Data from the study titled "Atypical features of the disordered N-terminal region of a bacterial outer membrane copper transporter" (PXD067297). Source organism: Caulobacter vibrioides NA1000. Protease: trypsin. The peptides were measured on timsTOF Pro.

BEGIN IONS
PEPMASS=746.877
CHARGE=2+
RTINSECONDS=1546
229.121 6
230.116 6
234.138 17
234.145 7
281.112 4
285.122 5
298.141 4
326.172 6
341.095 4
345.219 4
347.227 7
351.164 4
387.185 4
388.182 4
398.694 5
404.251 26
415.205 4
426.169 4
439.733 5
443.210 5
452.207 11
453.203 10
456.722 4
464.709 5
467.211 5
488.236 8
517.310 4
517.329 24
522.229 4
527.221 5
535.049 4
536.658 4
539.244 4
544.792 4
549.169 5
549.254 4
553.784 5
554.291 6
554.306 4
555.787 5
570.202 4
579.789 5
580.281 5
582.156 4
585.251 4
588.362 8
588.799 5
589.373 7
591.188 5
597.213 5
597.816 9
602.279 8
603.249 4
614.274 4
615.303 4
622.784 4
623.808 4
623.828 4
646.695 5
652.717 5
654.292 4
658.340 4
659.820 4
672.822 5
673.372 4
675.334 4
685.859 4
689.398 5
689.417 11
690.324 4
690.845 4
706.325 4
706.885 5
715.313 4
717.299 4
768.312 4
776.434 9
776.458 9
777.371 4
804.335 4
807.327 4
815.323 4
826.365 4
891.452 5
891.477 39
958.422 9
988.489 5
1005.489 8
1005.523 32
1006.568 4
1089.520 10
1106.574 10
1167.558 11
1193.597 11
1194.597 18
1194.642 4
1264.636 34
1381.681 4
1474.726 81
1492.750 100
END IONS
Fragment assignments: 234.15 = y2 | 347.23 = y3 | 404.25 = y4 | 517.33 = y5 | 588.36 = y6 | 689.42 = y7 | 345.22 = y7²⁺ | 776.46 = y8 | 891.48 = y9 | 1005.52 = y10 | 1106.57 = y11 | 553.78 = y11²⁺ | 1193.60 = y12 | 1264.64 = y13 | 690.32 = y14²⁺ | 229.12 = b2 | 387.19 = b4 | 488.24 = b5 | 602.28 = b6 | 717.30 = b7 | 804.34 = b8 | 1089.52 = b11 | 988.49 = y10-NH3 | 544.79 = y11-H2O²⁺ | 588.80 = y12-NH3²⁺ | 623.81 = y13-H2O²⁺ | 585.25 = b6-NH3 | 958.42 = b10-H2O | 1492.75 = prec | 554.29 = y11²⁺ iso1
Rank 1: LDASTNN(deam)STAIGLSK
Conf.: firm, 99%
Modifications: deamidation on N7; Calculated mass: 1491.7417 Da; Source protein: Phosphonates-binding protein (CCNA_00367, A0A0H3C4D8); Protein positions: 198-212; Species: Caulobacter vibrioides; Order not shown by the fragments: S14-K15